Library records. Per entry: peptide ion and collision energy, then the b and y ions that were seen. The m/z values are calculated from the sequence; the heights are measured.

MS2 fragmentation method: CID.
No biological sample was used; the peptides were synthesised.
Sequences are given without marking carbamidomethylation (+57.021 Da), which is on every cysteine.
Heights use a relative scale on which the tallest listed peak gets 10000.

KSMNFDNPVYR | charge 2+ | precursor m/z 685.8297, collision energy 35
-----
216.134[93] b2
338.182[532] y2
347.175[364] b3
362.160[79] b6++
382.190[208] y6++
419.182[79] b7++
437.251[198] y3
461.218[235] b4
467.708[155] b8++
512.746[151] y8++
517.242[224] b9++
534.303[3767] y4
578.266[419] y9++
608.286[511] b5
648.346[10000] y5
723.313[4976] b6
763.373[3853] y6
837.356[770] b7
910.442[3813] y7
934.409[65] b8
1024.485[2615] y8
1033.477[748] b9
1155.525[3083] y9
1196.541[713] b10
1242.557[7070] y10
-----

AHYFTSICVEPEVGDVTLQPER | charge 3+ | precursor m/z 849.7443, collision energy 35
-----
260.121[27] b4++
304.162[63] y2
372.167[333] b3
372.206[333] y6++
401.214[4924] y3
421.740[250] y7++
479.254[168] y8++
507.764[257] y9++
519.235[534] b4
529.273[2832] y4
540.253[784] b9++
557.299[498] y10++
620.283[740] b5
642.357[1455] y5
653.300[186] b11++
670.346[7114] y12++
707.315[1044] b6
717.822[292] b12++
734.868[1624] y13++
743.405[4163] y6
767.356[2089] b13++
795.867[1229] b14++
820.399[1788] b7
842.473[71] y7
902.914[1821] b16++
953.438[2271] b17++
957.500[690] y8
964.475[82] y17++
980.429[544] b8
1009.980[2529] b18++
1014.521[3159] y9
1074.009[10000] b19++
1079.498[1942] b9
1088.533[232] y19++
1113.590[970] y10
1122.536[1147] b20++
1170.065[358] y20++
1187.057[460] b21++
1208.541[4890] b10
1238.594[232] y21++
1242.632[6108] y11
1339.685[1467] y12
1434.636[403] b12
1468.728[1215] y13
1533.704[100] b13
1567.796[37] y14
1804.821[32] b16
-----

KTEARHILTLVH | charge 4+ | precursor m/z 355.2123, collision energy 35
-----
156.077[2003] y1
180.100[70] b3++
184.618[139] y3++
196.115[17] b5+++
230.150[31] b2
235.142[603] y4++
241.801[79] b6+++
255.145[809] y2
278.173[36] y7+++
279.496[383] b7+++
291.684[284] y5++
317.191[3362] b8+++
348.226[2578] y6++
350.873[13] b9+++
353.886[14] y9+++
359.193[162] b3
362.198[1764] b6++
368.229[1018] y3
388.568[251] b10+++
418.741[4946] b7++
421.591[59] b11+++
430.230[24] b4
430.582[1952] y11+++
469.277[10000] y4
475.283[876] b8++
525.806[301] b9++
530.325[49] y9++
582.348[1425] b10++
582.361[1425] y5
586.331[21] b5
695.445[45] y6
723.390[10] b6
832.504[3] y7
836.474[3] b7
-----

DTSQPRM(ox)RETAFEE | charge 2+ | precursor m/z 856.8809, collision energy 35
-----
277.103[190] y2
304.114[19] b3
424.171[125] y3
432.173[55] b4
441.204[26] y7++
494.735[156] b8++
495.209[156] y4
529.225[75] b5
559.256[537] b9++
592.772[64] y9++
596.256[222] y5
609.780[692] b10++
641.298[465] y10++
645.299[129] b11++
685.326[417] b6
705.328[157] y11++
718.833[447] b12++
725.299[304] y6
748.844[328] y12++
783.354[2144] b13++
799.367[10000] y13++
832.362[139] b7
881.400[330] y7
988.463[137] b8
1028.435[237] y8
1117.505[105] b9
1184.536[36] y9
1218.553[31] b10
1281.589[36] y10
1289.590[14] b11
1436.659[45] b12
-----

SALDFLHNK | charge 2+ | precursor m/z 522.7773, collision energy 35
-----
147.113[62] y1
159.076[806] b2
256.153[111] y4++
261.156[2610] y2
272.160[1736] b3
329.687[770] y5++
387.187[2253] b4
387.201[2253] y6++
392.703[702] b7++
398.215[2830] y3
443.743[10000] y7++
449.725[361] b8++
479.261[2400] y8++
511.299[2651] y4
534.256[830] b5
647.340[967] b6
658.367[3867] y5
773.394[6060] y6
784.399[2334] b7
886.478[2305] y7
898.442[2372] b8
957.515[29] y8
-----

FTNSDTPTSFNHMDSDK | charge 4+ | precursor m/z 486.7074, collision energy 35
-----
147.113[169] y1
175.090[209] y3++
244.771[52] y6+++
249.123[2861] b2
262.140[133] y2
298.123[218] y5++
331.808[396] y8+++
349.172[724] y3
360.819[718] y9+++
363.166[253] b3
366.653[989] y6++
394.501[87] y10+++
423.674[3008] y7++
426.852[316] y11+++
450.198[701] b4
460.535[712] y12+++
464.199[1742] y4
497.208[1469] y8++
498.877[128] y13+++
527.888[131] y14+++
540.724[6265] y9++
565.225[588] b5
565.902[482] y15+++
591.248[10000] y10++
595.239[1053] y5
599.585[314] y16+++
639.775[433] y11++
666.273[504] b6
675.291[29] b12++
690.298[262] y12++
732.298[225] y6
740.812[70] b13++
747.812[100] y13++
763.326[68] b7
791.328[77] y14++
798.325[79] b14++
846.341[267] y7
848.349[38] y15++
898.873[6] y16++
899.355[12] b16++
951.405[46] b9
993.409[16] y8
1080.442[15] y9
1181.489[21] y10
1278.542[7] y11
-----

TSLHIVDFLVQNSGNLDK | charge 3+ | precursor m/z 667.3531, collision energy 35
-----
188.116[10] y3++
220.119[12] b4++
245.137[200] y4++
262.140[1388] y2
302.171[189] b3
317.164[72] y6++
326.195[160] b6++
374.185[171] y7++
375.224[853] y3
438.215[2883] y8++
439.230[648] b4
457.243[756] b8++
487.749[4102] y9++
489.267[1164] y4
513.785[7056] b9++
544.291[863] y10++
546.288[3206] y5
552.314[795] b5
563.319[7051] b10++
617.825[1342] y11++
627.348[4937] b11++
633.320[4087] y6
651.382[1582] b6
675.338[505] y12++
684.370[2188] b12++
724.873[74] y13++
727.886[4326] b13++
747.363[7969] y7
756.396[767] b14++
766.409[730] b7
781.415[241] y14++
813.418[1593] b15++
869.960[5171] b16++
875.422[10000] y8
906.486[118] y16++
913.478[2142] b8
927.473[4321] b17++
974.490[2573] y9
1026.562[7847] b9
1087.574[302] y10
1125.630[3005] b10
1234.643[370] y11
1253.689[234] b11
-----

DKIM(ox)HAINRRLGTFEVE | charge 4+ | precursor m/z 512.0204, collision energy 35
-----
148.060[1505] y1
214.441[10] b5+++
244.129[181] b2
247.129[1450] y2
275.814[133] b7+++
313.829[35] b8+++
321.157[510] b5++
356.676[402] b6++
365.862[62] b9+++
369.537[101] y9+++
376.171[327] y3
413.218[320] b7++
455.591[226] b11+++
468.925[1074] y12+++
470.239[211] b8++
474.598[718] b12+++
475.751[2395] y8++
504.249[367] b4
523.240[49] y4
548.290[464] b9++
557.303[1149] b14+++
624.288[4373] y5
626.341[121] b10++
641.308[281] b5
667.365[1246] y11++
681.309[235] y6
682.883[497] b11++
702.883[1302] y12++
711.393[156] b12++
712.345[72] b6
771.413[253] y13++
794.393[112] y7
825.429[16] b7
835.451[226] b14++
899.973[10000] b15++
901.473[2369] y15++
939.472[12] b8
949.507[10] b16++
950.494[18] y8
965.520[27] y16++
-----

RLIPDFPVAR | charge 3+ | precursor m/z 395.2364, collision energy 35
-----
173.116[44] y3++
175.119[279] y1
192.142[9] b3++
221.642[7935] y4++
240.668[61] b4++
246.156[726] y2
270.192[100] b2
295.176[1755] y5++
298.182[389] b5++
345.224[3142] y3
352.690[1500] y6++
371.716[3259] b6++
383.277[2460] b3
401.216[479] y7++
420.242[942] b7++
442.277[10000] y4
457.758[116] y8++
469.777[399] b8++
480.329[51] b4
505.295[133] b9++
514.300[38] y9++
589.346[405] y5
595.356[5132] b5
704.373[91] y6
742.425[3826] b6
801.425[16] y7
-----

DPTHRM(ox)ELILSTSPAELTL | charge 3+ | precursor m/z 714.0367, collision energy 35
-----
213.087[31] b2
226.100[65] b4++
233.150[561] y2
304.151[36] b5++
314.135[81] b3
346.234[177] y3
442.190[129] b7++
451.194[388] b4
475.276[111] y4
498.732[379] b8++
546.313[124] y5
555.274[1495] b9++
607.295[311] b5
611.816[2168] b10++
643.366[1039] y6
655.332[1862] b11++
705.856[602] b12++
730.398[369] y7
749.372[1284] b13++
754.330[143] b6
831.446[302] y8
833.417[862] b15++
845.458[322] y15++
883.373[584] b7
897.938[4871] b16++
918.478[334] y9
954.480[10000] b17++
964.512[2288] y17++
996.457[1491] b8
1005.004[2532] b18++
1031.562[164] y10
1109.541[117] b9
1144.646[43] y11
1222.625[35] b10
1257.730[5] y12
1386.773[2] y13
1410.705[5] b12
1497.737[10] b13
-----